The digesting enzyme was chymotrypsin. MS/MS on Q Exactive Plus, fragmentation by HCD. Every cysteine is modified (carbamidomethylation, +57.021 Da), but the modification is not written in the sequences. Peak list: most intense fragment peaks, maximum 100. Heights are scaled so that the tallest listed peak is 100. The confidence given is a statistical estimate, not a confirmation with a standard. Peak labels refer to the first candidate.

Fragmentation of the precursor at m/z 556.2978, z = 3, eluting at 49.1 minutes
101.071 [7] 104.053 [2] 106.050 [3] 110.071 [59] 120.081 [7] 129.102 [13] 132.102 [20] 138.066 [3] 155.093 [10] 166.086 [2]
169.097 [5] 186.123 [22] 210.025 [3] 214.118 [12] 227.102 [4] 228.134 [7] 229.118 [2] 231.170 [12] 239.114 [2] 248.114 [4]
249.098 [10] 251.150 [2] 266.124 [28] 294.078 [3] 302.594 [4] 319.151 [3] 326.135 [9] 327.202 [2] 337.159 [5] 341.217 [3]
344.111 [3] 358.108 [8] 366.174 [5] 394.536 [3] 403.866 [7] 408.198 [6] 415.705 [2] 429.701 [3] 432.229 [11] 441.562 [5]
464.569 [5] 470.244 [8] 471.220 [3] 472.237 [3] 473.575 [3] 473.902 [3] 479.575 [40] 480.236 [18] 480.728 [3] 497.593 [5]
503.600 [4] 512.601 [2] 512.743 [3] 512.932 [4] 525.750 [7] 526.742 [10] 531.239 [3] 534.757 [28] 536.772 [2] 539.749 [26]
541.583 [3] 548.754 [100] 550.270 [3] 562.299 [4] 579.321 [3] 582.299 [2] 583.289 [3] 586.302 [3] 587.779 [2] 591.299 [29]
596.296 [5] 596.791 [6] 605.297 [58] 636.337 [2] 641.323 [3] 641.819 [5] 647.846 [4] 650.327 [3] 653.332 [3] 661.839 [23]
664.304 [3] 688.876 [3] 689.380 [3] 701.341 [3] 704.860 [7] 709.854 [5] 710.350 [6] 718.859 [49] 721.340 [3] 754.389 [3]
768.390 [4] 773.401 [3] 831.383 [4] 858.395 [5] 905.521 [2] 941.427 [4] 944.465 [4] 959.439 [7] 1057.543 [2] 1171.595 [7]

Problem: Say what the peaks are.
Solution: 132.102 = y1 +L, 231.170 = y2 +V, 266.124 = b2 +HQ, 337.159 = b3 +A, 408.198 = b4 +A, 721.340 = b7 +QQG, 858.395 = b8 +H, 429.701 = b8 2+, 959.439 = b9 +T, 548.754 = b10 2+ +H, 605.297 = b11 2+ +I, 661.839 = b12 2+ +I, 718.859 = b13 2+ +N, 768.390 = b14 2+ +V, 327.202 = y3-H2O, 248.114 = b2-H2O, 249.098 = b2-NH3, 319.151 = b3-H2O, 941.427 = b9-H2O, 471.220 = b9-H2O 2+, 539.749 = b10-H2O 2+, 596.296 = b11-H2O 2+, 709.854 = b13-H2O 2+, 710.350 = b13-NH3 2+, 186.123 = int NV-CO, 214.118 = int NV, 228.134 = int IN, 239.114 = int HT, 251.150 = int HI, 341.217 = int IIN, 101.071 = imm(Q), 110.071 = imm(H)

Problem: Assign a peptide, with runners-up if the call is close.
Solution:
#1 HQAAQQGHTHIINVL [99%]

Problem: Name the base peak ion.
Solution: m/z 548.754 is b10 2+: the first 10 residues (HQAAQQGHTH), charge 2+.